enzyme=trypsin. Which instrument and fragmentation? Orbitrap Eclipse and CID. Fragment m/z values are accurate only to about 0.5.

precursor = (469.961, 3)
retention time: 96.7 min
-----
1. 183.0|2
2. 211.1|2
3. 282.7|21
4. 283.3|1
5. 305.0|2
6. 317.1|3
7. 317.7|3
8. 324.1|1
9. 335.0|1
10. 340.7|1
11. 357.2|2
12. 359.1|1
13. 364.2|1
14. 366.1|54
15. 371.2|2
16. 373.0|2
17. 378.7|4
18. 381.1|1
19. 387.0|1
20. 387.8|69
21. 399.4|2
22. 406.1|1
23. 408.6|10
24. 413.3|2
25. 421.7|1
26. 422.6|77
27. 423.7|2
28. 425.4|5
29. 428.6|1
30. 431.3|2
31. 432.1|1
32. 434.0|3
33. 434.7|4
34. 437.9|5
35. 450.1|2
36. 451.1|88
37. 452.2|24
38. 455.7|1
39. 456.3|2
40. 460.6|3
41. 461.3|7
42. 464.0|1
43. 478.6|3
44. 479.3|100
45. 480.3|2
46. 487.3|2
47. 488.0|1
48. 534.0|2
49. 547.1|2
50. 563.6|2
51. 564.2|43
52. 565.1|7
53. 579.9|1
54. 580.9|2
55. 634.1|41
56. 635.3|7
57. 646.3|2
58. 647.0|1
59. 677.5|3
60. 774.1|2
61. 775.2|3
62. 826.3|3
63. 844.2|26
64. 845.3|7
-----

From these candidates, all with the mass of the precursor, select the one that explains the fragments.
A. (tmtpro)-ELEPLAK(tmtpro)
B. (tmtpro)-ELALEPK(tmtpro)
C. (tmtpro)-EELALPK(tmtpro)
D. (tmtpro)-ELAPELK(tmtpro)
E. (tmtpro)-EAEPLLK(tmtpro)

Option E, (tmtpro)-EAEPLLK(tmtpro). Number of matched b and y ions: 6 for A, 6 for B, 6 for C, 8 for D and 10 for E.

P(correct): 99%
Ion assignments: y2++ 282.7, b4++ 366.1, y4++ 387.8, b5++ 422.6, b1 434.0, y1 451.1, b6++ 479.3, y2 564.2, y2 isotope 565.1, b3 634.1, b3 isotope 635.3, b5-H2O 826.3, b5 844.2, b5 isotope 845.3